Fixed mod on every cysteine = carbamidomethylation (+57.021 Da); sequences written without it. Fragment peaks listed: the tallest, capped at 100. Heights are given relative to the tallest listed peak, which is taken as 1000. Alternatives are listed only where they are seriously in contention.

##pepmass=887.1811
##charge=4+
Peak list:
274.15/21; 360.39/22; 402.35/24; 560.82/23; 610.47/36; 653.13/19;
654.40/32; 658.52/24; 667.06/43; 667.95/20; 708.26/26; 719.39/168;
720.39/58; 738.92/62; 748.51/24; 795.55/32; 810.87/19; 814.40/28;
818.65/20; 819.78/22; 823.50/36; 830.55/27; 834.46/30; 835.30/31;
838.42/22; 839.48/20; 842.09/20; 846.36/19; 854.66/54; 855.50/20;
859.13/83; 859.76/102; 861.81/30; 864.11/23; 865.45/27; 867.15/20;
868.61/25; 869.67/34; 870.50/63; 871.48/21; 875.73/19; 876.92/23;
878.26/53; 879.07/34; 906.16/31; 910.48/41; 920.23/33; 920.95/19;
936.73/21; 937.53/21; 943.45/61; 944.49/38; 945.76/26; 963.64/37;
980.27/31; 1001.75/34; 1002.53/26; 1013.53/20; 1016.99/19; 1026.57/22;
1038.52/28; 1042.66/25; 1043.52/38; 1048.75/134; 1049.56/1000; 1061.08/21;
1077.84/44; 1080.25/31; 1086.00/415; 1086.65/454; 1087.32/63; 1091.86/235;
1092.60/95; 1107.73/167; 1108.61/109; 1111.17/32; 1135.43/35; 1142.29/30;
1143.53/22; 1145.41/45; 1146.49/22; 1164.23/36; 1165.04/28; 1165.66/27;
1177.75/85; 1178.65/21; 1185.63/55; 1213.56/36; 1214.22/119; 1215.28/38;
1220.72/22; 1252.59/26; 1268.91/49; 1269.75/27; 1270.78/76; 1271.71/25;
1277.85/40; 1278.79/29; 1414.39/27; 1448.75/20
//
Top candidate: ICQPSQGVHIVLPDYYSPDKMGLLDPSTSDGR - secure, 98%
Theoretical neutral mass: 3544.6967 Da
Share of listed intensity explained: 26%
Bonds covered: 10 of 31
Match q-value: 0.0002
Residues the ladder does not order: I1-C2, P4-V8, H9-I10, P13-Y16, S17-D19, K20-L24, P26-R32
Peaks accounted for:
1086.00	b19++
1091.86	y30+++
719.39	y7
1107.73	y20++
1048.75	y29+++
1092.60	a10
870.50	b8
720.39	y7 isotope
1213.56	y22++
1164.23	y21++
834.46	y8
838.42	y16++
871.48	b8 isotope
274.15	b2

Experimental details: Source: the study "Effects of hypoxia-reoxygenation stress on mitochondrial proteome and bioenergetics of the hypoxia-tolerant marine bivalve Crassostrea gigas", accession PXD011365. The sample under study is from Magallana gigas. Sample conditions: material: gill mitochondria; extract: phosphoprotein-enriched mitochondrial proteins. Peptides were produced with trypsin as the protease. Fragment tolerance: 0.5 m/z.